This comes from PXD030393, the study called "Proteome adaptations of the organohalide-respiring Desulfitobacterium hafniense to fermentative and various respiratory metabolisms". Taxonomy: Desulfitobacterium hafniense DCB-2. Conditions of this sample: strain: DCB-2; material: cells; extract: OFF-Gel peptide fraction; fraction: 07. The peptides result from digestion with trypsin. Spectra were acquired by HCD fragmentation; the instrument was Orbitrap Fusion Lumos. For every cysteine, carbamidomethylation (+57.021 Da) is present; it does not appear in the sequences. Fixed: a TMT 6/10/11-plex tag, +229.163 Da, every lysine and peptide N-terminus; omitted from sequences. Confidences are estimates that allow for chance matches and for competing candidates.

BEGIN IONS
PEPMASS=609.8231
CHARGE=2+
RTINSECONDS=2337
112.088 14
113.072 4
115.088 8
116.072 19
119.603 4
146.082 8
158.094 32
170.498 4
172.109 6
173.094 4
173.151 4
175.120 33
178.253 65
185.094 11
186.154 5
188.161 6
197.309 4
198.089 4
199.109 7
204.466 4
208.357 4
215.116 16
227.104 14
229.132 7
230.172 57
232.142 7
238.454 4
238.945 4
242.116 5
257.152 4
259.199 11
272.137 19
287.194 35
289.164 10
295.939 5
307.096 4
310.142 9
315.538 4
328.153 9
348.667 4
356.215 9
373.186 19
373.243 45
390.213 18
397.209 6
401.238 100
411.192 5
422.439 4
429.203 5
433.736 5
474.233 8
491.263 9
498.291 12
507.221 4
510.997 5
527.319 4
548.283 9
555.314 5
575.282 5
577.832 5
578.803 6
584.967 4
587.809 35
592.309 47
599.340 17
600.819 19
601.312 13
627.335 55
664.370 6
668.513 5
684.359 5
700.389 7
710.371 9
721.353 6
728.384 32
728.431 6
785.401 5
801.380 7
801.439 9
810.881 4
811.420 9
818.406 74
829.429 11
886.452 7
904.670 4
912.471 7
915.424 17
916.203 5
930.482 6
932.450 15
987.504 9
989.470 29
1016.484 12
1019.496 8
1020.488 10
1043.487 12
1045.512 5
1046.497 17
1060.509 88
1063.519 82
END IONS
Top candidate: GNPETTTGGR (confidence 99%)
PTMs: only the fixed ones
Elemental formula: C46[13C]4H84N15[15N]O19
Error: +9.3 ppm
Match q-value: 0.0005
Taxon: Desulfitobacterium hafniense
Peptide ends: one end was not made by the enzyme
Residues whose order the peaks leave open: none
Labelled peaks: 112.088 = immonium R-NH3; 158.094 = y(1)-NH3+; 175.120 = y(1)+; 199.109 = internal-PE-CO; 215.116 = y(2)-NH3+; 227.104 = internal-PE; 230.172 = intact tag; 232.142 = y(2)+; 259.199 = a(1)+; 272.137 = y(3)-NH3+; 287.194 = b(1)+; 289.164 = y(3)+; 310.142 = internal-PET-H2O; 328.153 = internal-PET; 373.186 = y(4)-NH3+; 373.243 = a(2)+; 390.213 = y(4)+; 401.238 = b(2)+; 429.203 = internal-PETT; 474.233 = y(5)-NH3+; 491.263 = y(5)+; 498.291 = b(3)+; 575.282 = y(6)-NH3+; 592.309 = y(6)+; 599.340 = a(4)+; 600.819 = parent-H2O++; 601.312 = parent-NH3++; 627.335 = b(4)+; 700.389 = a(5)+; 710.371 = b(5)-H2O+; 721.353 = y(7)+; 728.384 = b(5)+; 801.380 = y(8)-NH3+; 801.439 = a(6)+; 811.420 = b(6)-H2O+; 818.406 = y(8)+; 829.429 = b(6)+; 912.471 = b(7)-H2O+; 915.424 = y(9)-NH3+; 930.482 = b(7)+; 932.450 = y(9)+; 987.504 = b(8)+